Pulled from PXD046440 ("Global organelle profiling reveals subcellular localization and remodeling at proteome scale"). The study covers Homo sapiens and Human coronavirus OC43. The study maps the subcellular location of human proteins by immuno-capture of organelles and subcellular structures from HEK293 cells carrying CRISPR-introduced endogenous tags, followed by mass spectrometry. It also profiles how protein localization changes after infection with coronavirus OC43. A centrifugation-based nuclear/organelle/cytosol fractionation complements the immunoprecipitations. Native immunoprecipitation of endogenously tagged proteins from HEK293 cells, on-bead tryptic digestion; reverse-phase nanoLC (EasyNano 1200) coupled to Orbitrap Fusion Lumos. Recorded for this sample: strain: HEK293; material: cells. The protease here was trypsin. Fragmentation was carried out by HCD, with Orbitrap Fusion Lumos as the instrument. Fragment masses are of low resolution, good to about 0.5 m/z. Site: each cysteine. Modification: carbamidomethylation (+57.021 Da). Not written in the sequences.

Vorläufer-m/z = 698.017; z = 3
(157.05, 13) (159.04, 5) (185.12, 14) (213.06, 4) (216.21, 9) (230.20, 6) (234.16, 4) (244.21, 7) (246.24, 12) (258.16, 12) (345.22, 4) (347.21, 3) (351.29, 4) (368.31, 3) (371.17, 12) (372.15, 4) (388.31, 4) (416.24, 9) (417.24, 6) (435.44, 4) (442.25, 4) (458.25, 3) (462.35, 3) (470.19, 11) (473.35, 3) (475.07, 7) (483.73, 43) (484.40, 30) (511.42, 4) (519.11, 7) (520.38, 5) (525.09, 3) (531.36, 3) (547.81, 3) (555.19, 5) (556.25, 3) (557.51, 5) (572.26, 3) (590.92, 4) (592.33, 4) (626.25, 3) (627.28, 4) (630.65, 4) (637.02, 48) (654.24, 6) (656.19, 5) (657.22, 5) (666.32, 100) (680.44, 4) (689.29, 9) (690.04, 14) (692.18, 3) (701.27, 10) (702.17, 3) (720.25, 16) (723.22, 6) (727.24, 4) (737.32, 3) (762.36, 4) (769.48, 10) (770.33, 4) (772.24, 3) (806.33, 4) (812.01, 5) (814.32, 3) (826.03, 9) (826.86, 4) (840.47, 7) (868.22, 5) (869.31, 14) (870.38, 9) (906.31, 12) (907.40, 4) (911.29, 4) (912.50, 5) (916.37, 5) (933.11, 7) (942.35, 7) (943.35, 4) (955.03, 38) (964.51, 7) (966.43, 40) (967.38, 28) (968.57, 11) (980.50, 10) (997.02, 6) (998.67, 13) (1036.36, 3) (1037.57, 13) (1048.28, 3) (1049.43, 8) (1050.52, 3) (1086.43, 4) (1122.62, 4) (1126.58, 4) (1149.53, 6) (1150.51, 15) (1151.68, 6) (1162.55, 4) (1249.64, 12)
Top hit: PSPCLVGEASKPPAPSEGSPK (very high)
Theoretical neutral mass: 2091.0307 Da | From protein: Calmodulin-regulated spectrin-associated protein 3 (CAMSAP3, Q9P1Y5) | Protein positions: 529-549 | Protein's organism: Homo sapiens | Residues whose order the peaks leave open: P1-S2, G7-E8, P15-E17, G18-S19, P20-K21
Fragment ions: 637.02 (y19^3), 483.73 (y10^2), 966.43 (y10), 967.38 (y10 isotope), 720.25 (y15^2), 869.31 (y9), 185.12 (b2), 157.05 (a2), 906.31 (y18^2), 371.17 (y4-NH3), 701.27 (y7), 980.50 (b10-H2O), 769.48 (y16^2), 826.03 (y17^2), 870.38 (y9 isotope), 244.21 (y2), 840.47 (b8), 654.24 (b6), 555.19 (b5), 442.25 (b4), 388.31 (y4), 372.15 (y4-NH3 isotope), 1126.58 (b11), 911.29 (b9), 547.81 (y11^2), 702.17 (y7 isotope), 772.24 (y8)